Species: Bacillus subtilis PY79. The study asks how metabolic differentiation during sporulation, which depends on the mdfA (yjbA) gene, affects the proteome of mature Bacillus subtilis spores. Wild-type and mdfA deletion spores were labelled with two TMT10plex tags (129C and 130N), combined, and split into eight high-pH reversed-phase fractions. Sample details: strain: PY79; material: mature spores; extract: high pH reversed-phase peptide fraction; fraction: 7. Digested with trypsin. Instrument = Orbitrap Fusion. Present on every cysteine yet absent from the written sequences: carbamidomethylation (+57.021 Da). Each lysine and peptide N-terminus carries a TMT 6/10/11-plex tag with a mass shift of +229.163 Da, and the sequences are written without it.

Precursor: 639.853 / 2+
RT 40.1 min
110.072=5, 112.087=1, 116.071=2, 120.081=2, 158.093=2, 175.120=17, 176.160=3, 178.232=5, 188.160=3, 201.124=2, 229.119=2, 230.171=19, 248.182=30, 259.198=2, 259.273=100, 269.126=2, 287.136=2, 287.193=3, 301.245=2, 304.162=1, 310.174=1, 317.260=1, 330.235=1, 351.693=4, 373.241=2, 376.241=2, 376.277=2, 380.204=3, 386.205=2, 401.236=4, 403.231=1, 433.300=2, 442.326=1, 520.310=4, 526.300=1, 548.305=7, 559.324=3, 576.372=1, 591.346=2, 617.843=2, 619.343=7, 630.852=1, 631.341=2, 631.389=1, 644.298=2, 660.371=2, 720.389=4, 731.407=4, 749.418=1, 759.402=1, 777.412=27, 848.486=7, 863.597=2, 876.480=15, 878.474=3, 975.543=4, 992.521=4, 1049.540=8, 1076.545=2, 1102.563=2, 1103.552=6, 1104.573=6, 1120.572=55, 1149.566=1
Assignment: GNFATGVVER
Confidence in the match: 99%
Modified residues: only the fixed ones; Share of listed intensity explained: 37%; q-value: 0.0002; Protein match: Uncharacterized protein YqhY (yqhY, P54519); Residues: 45-54; Stretches of unproven order: none
Fragment ions:
110.072=5 [unknown], 112.087=1 [imm(R-NH3)], 116.071=2 [unknown], 120.081=2 [imm(F)], 158.093=2 [y1-NH3], 175.120=17 [y1], 176.160=3 [unknown], 178.232=5 [unknown], 188.160=3 [unknown], 201.124=2 [unknown], 229.119=2 [unknown], 230.171=19 [tag ion], 248.182=30 [unknown], 259.198=2 [a1], 259.273=100 [unknown], 269.126=2 [unknown], 287.136=2 [y2-NH3], 287.193=3 [b1], 301.245=2 [unknown], 304.162=1 [y2], 310.174=1 [unknown], 317.260=1 [unknown], 330.235=1 [unknown], 351.693=4 [unknown], 373.241=2 [a2], 376.241=2 [unknown], 376.277=2 [unknown], 380.204=3 [unknown], 386.205=2 [y3-NH3], 401.236=4 [b2], 403.231=1 [y3], 433.300=2 [unknown], 442.326=1 [unknown], 520.310=4 [a3], 526.300=1 [unknown], 548.305=7 [b3], 559.324=3 [y5], 576.372=1 [unknown], 591.346=2 [a4], 617.843=2 [unknown], 619.343=7 [b4], 630.852=1 [p-H2O²⁺], 631.341=2 [p-NH3²⁺], 631.389=1 [unknown], 644.298=2 [unknown], 660.371=2 [y6], 720.389=4 [b5], 731.407=4 [y7], 749.418=1 [a6], 759.402=1 [b6-H2O], 777.412=27 [b6], 848.486=7 [a7], 863.597=2 [unknown], 876.480=15 [b7], 878.474=3 [y8], 975.543=4 [b8], 992.521=4 [y9], 1049.540=8 [unknown], 1076.545=2 [unknown], 1102.563=2 [unknown], 1103.552=6 [unknown], 1104.573=6 [unknown], 1120.572=55 [unknown], 1149.566=1 [unknown]